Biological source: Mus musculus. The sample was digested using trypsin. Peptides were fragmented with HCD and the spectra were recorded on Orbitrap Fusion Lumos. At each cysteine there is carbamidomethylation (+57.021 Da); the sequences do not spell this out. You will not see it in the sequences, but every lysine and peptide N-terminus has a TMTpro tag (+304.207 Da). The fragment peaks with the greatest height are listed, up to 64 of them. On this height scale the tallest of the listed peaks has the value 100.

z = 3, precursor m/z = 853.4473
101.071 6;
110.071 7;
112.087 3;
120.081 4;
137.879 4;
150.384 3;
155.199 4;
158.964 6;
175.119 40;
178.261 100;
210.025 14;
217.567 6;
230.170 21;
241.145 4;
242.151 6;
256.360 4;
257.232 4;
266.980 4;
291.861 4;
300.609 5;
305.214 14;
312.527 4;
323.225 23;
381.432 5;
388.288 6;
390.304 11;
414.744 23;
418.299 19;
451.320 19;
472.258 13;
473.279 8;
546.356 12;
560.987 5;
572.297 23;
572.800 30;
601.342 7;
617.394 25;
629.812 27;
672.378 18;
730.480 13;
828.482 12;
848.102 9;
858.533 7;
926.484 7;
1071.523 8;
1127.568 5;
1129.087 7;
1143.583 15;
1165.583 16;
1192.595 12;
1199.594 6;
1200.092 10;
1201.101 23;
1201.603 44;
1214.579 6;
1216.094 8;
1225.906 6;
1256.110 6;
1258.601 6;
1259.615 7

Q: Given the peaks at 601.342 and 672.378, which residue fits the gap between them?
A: The interval measures 71.036 and matches alanine (A), residue mass 71.037.

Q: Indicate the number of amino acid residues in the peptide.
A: Residues: 20.

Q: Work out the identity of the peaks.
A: 101.071 = imm Q, 112.087 = imm R-NH3, 175.119 = y1, 305.214 = whole tag, 390.304 = a1, 414.744 = y7^2+, 418.299 = b1, 472.258 = y8^2+, 473.279 = y4, 546.356 = b2, 572.297 = y10^2+, 572.800 = y10^2+ isotope, 601.342 = y5, 617.394 = b3, 629.812 = y11^2+, 672.378 = y6, 730.480 = b4, 828.482 = y7, 858.533 = b5, 926.484 = y8-NH3, 1143.583 = y10, 1192.595 = b19^2+, 1258.601 = y11, 1259.615 = y11 isotope

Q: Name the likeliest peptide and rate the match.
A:
#1 IQALQQQADDAEDRAQGLQR (confidence 0.99)

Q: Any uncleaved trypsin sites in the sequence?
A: No cut occurred after R14, so the count is 1.